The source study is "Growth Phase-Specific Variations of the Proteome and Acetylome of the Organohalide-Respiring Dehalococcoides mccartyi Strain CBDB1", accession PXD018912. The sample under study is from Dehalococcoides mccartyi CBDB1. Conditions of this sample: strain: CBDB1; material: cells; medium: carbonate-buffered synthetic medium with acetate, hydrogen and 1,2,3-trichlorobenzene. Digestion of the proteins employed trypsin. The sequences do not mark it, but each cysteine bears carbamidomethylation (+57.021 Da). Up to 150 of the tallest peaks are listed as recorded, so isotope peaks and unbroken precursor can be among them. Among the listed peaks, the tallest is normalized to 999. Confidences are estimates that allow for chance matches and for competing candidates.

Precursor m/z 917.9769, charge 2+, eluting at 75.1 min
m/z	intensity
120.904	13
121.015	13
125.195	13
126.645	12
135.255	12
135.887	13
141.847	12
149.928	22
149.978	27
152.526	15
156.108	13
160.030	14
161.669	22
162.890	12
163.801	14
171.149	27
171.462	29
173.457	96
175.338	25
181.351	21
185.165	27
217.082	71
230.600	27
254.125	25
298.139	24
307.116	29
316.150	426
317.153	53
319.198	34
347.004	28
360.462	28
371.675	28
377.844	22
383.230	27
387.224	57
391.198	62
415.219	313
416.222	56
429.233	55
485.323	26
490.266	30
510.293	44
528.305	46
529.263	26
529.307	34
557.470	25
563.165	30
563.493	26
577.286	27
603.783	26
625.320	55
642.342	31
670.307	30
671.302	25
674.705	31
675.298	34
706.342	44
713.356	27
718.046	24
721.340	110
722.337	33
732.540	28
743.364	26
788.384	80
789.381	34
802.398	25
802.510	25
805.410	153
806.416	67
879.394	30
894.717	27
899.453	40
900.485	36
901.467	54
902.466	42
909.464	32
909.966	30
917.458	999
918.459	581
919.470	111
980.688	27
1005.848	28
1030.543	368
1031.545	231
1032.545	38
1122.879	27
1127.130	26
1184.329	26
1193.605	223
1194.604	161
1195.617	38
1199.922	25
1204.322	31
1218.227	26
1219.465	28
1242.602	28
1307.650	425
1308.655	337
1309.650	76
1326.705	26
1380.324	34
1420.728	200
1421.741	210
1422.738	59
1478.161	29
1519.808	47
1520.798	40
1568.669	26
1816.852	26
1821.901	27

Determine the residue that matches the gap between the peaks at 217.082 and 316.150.
A gap of 99.068 fits valine (V), residue mass 99.068.

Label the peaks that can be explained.
319.198 -> y3; 577.286 -> y5; 721.340 -> y7; 1030.543 -> y10; 1193.605 -> y11; 1307.650 -> y12; 1420.728 -> y13; 1519.808 -> y14; 217.082 -> b2; 316.150 -> b3; 415.219 -> b4; 528.305 -> b5; 642.342 -> b6; 805.410 -> b7; 802.398 -> y8-H2O; 899.453 -> y9-H2O; 298.139 -> b3-H2O; 510.293 -> b5-H2O; 625.320 -> b6-NH3; 788.384 -> b7-NH3; 900.485 -> b8-H2O; 901.467 -> b8-NH3; 387.224 -> a4; 909.464 -> precursor-NH3²⁺; 391.198 -> internal INY; 490.266 -> internal VINY; 317.153 -> b3+i; 416.222 -> b4+i; 529.307 -> b5+i; 722.337 -> y7+i; 789.381 -> b7-NH3+i; 806.416 -> b7+i; 902.466 -> b8-NH3+i; 909.966 -> precursor-NH3²⁺+i; 1031.545 -> y10+i; 1032.545 -> y10+2i; 1194.604 -> y11+i; 1195.617 -> y11+2i; 1308.655 -> y12+i; 1309.650 -> y12+2i; 1421.741 -> y13+i; 1422.738 -> y13+2i

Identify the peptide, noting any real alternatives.
TDVVINYLPVGSEEATK
Confidence: 99%

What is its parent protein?
Myo-inositol-1-phosphate synthase family protein (cbdbA943, A0A916NZD4), residues 127 to 143.

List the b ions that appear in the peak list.
b2, b3, b4, b5, b6 and b7.